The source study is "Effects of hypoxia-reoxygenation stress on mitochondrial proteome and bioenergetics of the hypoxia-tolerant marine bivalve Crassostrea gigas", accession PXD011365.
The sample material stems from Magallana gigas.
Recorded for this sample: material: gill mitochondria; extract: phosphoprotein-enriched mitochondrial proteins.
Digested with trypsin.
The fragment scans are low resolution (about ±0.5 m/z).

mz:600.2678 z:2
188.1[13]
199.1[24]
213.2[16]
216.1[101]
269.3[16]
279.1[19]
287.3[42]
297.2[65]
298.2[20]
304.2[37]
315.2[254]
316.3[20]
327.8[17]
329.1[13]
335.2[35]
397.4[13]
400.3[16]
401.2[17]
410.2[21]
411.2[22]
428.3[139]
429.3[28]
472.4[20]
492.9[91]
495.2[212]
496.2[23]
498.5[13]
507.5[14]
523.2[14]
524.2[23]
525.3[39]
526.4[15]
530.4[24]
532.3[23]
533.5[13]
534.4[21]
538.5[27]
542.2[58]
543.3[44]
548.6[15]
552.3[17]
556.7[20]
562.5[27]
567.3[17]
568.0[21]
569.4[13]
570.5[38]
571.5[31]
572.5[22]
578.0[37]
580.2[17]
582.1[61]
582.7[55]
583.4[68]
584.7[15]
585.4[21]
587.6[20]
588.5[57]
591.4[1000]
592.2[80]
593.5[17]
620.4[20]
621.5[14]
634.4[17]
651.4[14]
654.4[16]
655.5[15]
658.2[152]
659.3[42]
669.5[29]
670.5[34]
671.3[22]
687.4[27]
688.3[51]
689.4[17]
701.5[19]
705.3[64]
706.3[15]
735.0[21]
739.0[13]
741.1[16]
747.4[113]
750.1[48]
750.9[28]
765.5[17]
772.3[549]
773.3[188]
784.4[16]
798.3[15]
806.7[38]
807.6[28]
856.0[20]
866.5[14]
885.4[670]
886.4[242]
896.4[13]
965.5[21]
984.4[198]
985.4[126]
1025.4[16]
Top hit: NTVINYC(+57.02)C(+57.02)R 99%
Monoisotopic mass: 1198.5223 Da
Mass error: -1.1 ppm
Share of listed intensity explained: 71%
Protein match: Apextrin C-terminal domain-containing protein (CGI_10008030, K1Q5Z1)
Species: Magallana gigas
Observed mass: 1198.521 Da
Assignments: 335.2 y2 | 495.2 y3 | 658.2 y4 | 772.3 y5 | 885.4 y6 | 984.4 y7 | 492.9 y7++ | 216.1 b2 | 315.2 b3 | 428.3 b4 | 542.2 b5 | 705.3 b6 | 199.1 b2-NH3 | 297.2 b3-H2O | 410.2 b4-H2O | 411.2 b4-NH3 | 525.3 b5-NH3 | 687.4 b6-H2O | 688.3 b6-NH3 | 591.4 parent-H2O++ | 429.3 b4 M+1 | 496.2 y3 M+1 | 526.4 b5-NH3 M+1 | 659.3 y4 M+1 | 689.4 b6-NH3 M+1 | 706.3 b6 M+1 | 773.3 y5 M+1 | 886.4 y6 M+1 | 985.4 y7 M+1